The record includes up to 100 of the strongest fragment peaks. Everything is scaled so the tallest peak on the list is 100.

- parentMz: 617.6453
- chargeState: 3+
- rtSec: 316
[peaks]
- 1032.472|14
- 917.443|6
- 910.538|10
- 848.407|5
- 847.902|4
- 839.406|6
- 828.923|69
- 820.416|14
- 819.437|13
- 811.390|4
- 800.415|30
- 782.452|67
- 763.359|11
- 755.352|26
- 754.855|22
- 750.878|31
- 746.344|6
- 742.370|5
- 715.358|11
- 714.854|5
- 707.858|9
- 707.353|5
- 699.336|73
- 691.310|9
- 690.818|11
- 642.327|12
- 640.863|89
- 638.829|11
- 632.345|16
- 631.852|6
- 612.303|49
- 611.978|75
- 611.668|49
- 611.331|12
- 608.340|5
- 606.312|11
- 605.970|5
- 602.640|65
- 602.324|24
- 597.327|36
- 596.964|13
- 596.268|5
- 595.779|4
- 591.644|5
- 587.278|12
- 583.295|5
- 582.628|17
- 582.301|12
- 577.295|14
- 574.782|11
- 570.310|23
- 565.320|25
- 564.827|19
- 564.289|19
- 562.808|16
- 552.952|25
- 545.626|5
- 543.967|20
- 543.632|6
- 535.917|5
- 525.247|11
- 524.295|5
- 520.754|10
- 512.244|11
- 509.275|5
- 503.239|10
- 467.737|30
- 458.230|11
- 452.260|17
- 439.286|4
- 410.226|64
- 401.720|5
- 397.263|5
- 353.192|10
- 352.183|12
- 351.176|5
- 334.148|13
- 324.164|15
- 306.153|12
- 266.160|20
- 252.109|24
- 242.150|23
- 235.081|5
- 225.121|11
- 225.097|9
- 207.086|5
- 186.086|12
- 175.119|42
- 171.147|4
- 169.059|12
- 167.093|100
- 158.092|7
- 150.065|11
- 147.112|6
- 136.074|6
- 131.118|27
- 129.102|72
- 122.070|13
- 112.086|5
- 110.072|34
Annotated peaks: {"y1 +R": 175.119, "y8": 819.437, "y8(2+)": 410.226, "y9(2+) +D": 467.737, "y10(2+) +D": 525.247, "y11(2+) +V": 574.782, "y12(2+) +K": 638.829, "y13(2+) +H": 707.353, "y14(2+) +S": 750.878, "y15(2+) +V": 800.415, "y16(2+) +G": 828.923, "y16(3+)": 552.952, "b2 +H[Carbamidomethyl]G": 252.109, "b3 +V": 351.176, "b6(2+) +SHK": 352.183, "b7(2+) +V": 401.720, "b8 +D": 917.443, "b9 +D": 1032.472, "y1-NH3": 158.092, "y14-NH3(2+)": 742.370, "y16-NH3(2+)": 820.416, "a1": 167.093, "precursor-NH3(3+)": 611.978, "int. VSH-H2O": 306.153, "int. VSH": 324.164, "int. SHK": 353.192, "int. VSHK": 452.260, "imm H": 110.072, "imm R-NH3": 112.086, "y13(2+)+i": 707.858}
Sequence: H[Carbamidomethyl]GVSHKVDDSSGSIGRR
ID confidence: 0.65
Next best: [Carbamidomethyl]-HGVSHKVDDSSGSIGRR 0.25
Taxon: Homo sapiens
Precursor neutral mass: 1849.914 Da

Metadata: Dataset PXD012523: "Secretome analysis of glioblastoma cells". The analysed material came from Homo sapiens. Digestion enzyme: trypsin. Instrument: Q Exactive (fragmentation by HCD).